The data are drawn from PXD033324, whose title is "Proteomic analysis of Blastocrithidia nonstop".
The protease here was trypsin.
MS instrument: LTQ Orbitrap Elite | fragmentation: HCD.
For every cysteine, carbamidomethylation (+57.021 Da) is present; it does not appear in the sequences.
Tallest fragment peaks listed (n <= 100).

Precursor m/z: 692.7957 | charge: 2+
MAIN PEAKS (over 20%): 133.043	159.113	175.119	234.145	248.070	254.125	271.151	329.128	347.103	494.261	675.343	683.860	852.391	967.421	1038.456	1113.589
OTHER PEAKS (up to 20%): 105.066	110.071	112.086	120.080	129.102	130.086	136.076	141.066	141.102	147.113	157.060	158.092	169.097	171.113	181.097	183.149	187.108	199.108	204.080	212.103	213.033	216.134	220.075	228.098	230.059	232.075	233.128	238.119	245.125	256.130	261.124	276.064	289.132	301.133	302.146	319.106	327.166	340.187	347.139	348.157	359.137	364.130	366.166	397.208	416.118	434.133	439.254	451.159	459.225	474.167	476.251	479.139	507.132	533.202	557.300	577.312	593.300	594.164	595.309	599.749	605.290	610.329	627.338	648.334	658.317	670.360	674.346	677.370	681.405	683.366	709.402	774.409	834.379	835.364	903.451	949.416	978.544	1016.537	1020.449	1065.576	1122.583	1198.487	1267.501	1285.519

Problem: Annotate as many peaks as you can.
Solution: y1 at 147.11, y2 at 234.15, y3 at 397.21, y4 at 494.26, y5 at 595.31, y7 at 852.39, y8 at 967.42, y9 at 1038.46, y10 at 1198.49, y10++ at 599.75, y11 at 1285.52, b2 at 187.11, b3 at 347.14, b5 at 533.20, y1-H2O at 129.10, y1-NH3 at 130.09, y2-H2O at 216.13, y4-H2O at 476.25, y6-H2O at 674.35, y7-H2O at 834.38, y7-NH3 at 835.36, y8-H2O at 949.42, y9-H2O at 1020.45, y11-H2O at 1267.50, b2-H2O at 169.10, b3-H2O at 329.13, a2 at 159.11, internal PT-CO at 171.11, internal PT-H2O at 181.10, internal PT at 199.11, internal CA-CO at 204.08, internal SC-CO at 220.08, internal SC-H2O at 230.06, internal CA at 232.08, internal PY-CO at 233.13, internal SC at 248.07, internal PY at 261.12, internal DC at 276.06, internal SCA at 319.11, internal CAD at 347.10, internal PYS at 348.16, internal CPT at 359.14, internal SCAD at 434.13, internal PTPY at 459.23, internal DCPT at 474.17, internal CADC at 507.13, Imm-C(cam) at 133.04, Imm-Y at 136.08

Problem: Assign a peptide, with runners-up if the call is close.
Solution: VSCADCPTPYSK 0.99

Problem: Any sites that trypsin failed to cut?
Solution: Count: 0.

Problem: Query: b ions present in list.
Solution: b2, b3 and b5.

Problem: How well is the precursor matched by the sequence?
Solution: Compared with the calculated m/z (692.7972), the error amounts to -2.2 ppm.

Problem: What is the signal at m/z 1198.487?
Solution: m/z 1198.487 represents y10, namely the last 10 residues (CADCPTPYSK), charge 1+.